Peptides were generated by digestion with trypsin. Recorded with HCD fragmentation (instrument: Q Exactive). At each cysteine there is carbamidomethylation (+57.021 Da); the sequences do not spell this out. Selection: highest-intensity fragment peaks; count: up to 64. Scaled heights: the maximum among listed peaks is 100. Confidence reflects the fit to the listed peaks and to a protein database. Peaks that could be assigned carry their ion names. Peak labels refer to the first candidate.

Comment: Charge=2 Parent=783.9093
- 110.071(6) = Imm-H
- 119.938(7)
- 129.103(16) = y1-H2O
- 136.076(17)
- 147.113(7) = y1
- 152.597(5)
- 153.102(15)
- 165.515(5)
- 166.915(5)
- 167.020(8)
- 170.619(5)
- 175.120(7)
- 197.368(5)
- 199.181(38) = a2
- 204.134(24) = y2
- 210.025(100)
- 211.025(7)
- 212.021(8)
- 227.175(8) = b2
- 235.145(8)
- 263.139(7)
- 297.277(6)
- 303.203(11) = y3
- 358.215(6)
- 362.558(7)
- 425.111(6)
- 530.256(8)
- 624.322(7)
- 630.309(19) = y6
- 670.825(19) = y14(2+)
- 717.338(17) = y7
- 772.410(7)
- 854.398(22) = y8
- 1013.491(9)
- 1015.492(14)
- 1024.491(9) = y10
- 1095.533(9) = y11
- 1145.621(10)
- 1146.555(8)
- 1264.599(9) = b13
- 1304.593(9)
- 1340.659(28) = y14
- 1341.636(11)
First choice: LISGTAGLHSPDDVGK, probability 99%
Modifications: none
Molecular formula: C67H111N19O24
Theoretical neutral mass: 1565.8049 Da
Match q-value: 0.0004
Measured neutral mass: 1565.804 Da